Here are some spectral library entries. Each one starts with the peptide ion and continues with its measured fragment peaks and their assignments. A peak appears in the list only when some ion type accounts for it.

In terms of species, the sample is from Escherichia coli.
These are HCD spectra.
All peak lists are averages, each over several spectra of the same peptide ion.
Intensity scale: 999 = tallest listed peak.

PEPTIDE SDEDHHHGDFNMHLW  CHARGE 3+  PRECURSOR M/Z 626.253
159.092	210	immonium W
175.071	186	a2
203.066	237	b2
205.097	396	y1
223.155	62	int(HL-CO)
251.150	116	int(HL)
275.125	106	int(HH)
318.181	229	y2
455.240	73	y3
506.679	40	b9-H2O^2
515.684	110	b9^2
556.200	76	a5
584.192	99	b5
589.218	69	b10^2
637.234	257	b11-H2O^2
646.239	999	b11^2
693.258	97	a6
702.754	84	b12-H2O^2
703.255	117	b12-H2O^2 iso1
711.760	280	b12^2
721.253	140	b6
780.289	64	b13^2
858.311	59	b7
1019.440	55	y8
1030.360	43	b9
1156.498	48	y9
1291.472	98	b11
1394.516	49	a12
1422.512	141	b12
Certainty: 99%

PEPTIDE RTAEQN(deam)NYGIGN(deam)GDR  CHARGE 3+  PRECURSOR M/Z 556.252
136.076	802	immonium Y
145.097	286	int(TA-CO)
155.081	97	int(TA-H2O)
157.108	60	y1-H2O
158.092	199	y1-NH3
173.092	163	int(TA)
175.119	999	y1
201.086	153	int(AE)
301.196	59	a3
329.191	154	b3
330.142	65	y3-NH3
347.167	528	y3
458.237	232	b4
462.192	111	y4
502.189	80	y5-NH3
519.215	652	y5
586.293	156	b5
632.304	102	y6
683.311	60	b6-H2O
689.320	271	y7
701.322	200	b6
798.339	57	b7-NH3
815.364	263	b7
1018.423	98	b9-NH3
1035.448	208	b9
Certainty: 85%
Next best: RTAEQNN(deam)YGIGN(deam)GDR - 15%

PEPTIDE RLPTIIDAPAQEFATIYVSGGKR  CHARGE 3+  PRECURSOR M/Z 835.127
175.120	190	y1
186.125	100	int(GK)
187.145	59	int(TI-CO)
200.105	274	int(AQ)
211.146	58	int(LP)
215.141	64	int(TI)
226.120	56	int(VSG-H2O)
229.120	57	int(ID)
244.132	67	int(VSG)
258.110	104	int(QE)
270.194	63	b2
297.158	282	int(PAQ)
405.251	57	b7^2
417.260	104	y4
426.200	159	int(PAQE)
440.768	101	b8^2
490.784	62	y9^2
504.293	247	y5
581.382	188	b5
588.844	69	b11^2
603.362	258	y6
653.367	318	b12^2
694.466	171	b6
726.900	74	b13^2
762.416	54	b14^2
766.425	798	y7
809.494	426	b7
812.433	81	y15^2
812.937	110	b15^2
879.509	364	y8
880.528	999	b8
980.560	550	y9
1048.624	267	b10
1051.602	477	y10
1176.682	160	b11
1198.666	333	y11
1305.726	247	b12
1327.711	204	y12
1455.768	75	y13
1623.848	58	y15
1624.861	69	y15 iso1
Certainty: 99%